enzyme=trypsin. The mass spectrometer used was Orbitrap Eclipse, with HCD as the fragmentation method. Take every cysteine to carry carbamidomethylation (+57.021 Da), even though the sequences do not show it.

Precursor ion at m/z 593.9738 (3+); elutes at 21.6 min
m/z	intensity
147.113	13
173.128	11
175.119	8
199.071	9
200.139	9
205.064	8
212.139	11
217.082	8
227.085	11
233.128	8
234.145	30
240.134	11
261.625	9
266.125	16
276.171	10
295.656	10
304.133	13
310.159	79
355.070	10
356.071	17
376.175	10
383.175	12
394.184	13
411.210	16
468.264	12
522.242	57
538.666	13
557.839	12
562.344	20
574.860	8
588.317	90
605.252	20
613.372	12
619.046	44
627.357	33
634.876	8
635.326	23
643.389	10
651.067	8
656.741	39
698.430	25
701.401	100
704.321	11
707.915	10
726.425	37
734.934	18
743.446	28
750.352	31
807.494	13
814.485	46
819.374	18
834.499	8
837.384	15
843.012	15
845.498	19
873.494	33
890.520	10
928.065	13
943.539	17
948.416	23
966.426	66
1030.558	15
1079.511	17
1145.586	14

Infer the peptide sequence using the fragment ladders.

The precursor appears at m/z 593.9738 with charge 3+; its neutral mass is 1778.900 Da.

Reading from the C-terminal end, the y series starts at water plus a proton (19.018):
y1 147.113: +128.095 = K
y2 234.145: +87.032 = S
y3 588.317: +354.172 = K(+226.08)
y4 701.401: +113.084 = L/I
y5 814.485: +113.084 = L/I
y7 1030.558: +216.073 = a gap that fits D + T, or E + S (order open)
y8 1145.586: +115.028 = D
Last y -> MH+ (whole peptide): 634.32 = a stretch that the mass alone does not identify

b series, read from the N-terminus, beginning at a proton (1.007):
b2 266.125: +265.118 = a gap that fits H + Q (order open)
b3 394.184: +128.059 = Q
b4 522.242: +128.058 = Q
b5 635.326: +113.084 = L/I
b6 750.352: +115.026 = D
b7 837.384: +87.032 = S
b8 966.426: +129.042 = E
b9 1079.511: +113.085 = L/I

Sequence with mass gaps: <gap 265.118>QQLDSELLK(+226.08)SK. Each L may be isoleucine.

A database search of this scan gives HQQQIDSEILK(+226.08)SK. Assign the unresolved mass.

HQ weighs 265.117, for the gap of 265.118.
Peptide mass: 1778.899 Da (calculated).

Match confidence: strong
Peaks accounted for: 147.113 -> y1; 234.145 -> y2; 588.317 -> y3; 701.401 -> y4; 814.485 -> y5; 1030.558 -> y7; 1145.586 -> y8; 266.125 -> b2; 394.184 -> b3; 522.242 -> b4; 261.625 -> b4++; 635.326 -> b5; 750.352 -> b6; 837.384 -> b7; 966.426 -> b8; 1079.511 -> b9; 376.175 -> b3-H2O; 819.374 -> b7-H2O; 948.416 -> b8-H2O; 199.071 -> int(SE-H2O); 217.082 -> int(SE); 468.264 -> int(LK(+226.08))